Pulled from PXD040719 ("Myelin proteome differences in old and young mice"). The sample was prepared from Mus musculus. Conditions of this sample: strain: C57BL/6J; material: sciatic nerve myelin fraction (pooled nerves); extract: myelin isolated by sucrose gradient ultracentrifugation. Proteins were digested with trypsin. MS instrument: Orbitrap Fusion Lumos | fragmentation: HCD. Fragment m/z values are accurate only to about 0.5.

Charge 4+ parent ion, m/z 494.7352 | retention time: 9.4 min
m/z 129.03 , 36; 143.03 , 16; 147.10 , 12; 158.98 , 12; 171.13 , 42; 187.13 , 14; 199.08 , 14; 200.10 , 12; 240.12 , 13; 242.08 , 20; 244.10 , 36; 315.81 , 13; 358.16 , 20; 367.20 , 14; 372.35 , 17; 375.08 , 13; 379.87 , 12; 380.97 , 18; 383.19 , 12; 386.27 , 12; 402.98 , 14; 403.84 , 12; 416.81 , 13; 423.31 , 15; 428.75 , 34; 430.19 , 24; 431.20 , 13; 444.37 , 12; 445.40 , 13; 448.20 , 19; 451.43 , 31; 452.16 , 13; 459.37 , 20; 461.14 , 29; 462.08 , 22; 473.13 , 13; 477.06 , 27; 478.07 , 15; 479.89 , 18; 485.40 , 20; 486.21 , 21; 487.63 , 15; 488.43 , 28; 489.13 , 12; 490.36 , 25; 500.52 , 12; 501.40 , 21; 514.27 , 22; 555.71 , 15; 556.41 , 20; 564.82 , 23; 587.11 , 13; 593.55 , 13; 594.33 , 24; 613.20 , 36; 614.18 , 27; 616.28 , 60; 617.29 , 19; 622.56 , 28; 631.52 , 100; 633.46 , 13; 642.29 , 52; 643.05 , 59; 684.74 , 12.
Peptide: (+43.01)-REGKEDEASTDVDEKPK - 85%
Modified residues: carbamylation on the N-terminus; Chemical formula: C79H130N24O35; Monoisotopic mass: 1974.9130 Da; Precursor mass error: -0.7 ppm; Cleavages seen: 9 of 16; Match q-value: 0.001; Source protein: Monocarboxylate transporter 1 (Slc16a1, P53986); Precursor neutral mass: 1974.912 Da; Order taken from the database: R1-K4, E5-D6, S9-D11, D13-E14
Peak labels:
- y1-H2O, 129.03
- y1, 147.10
- y2, 244.10
- a3 or y6++, 358.16
- y3, 372.35
- b6++, 379.87
- b7++, 444.37
- b8++, 479.89
- b4, 514.27
- y5, 616.28
- y5 iso1, 617.29
- b11++, 631.52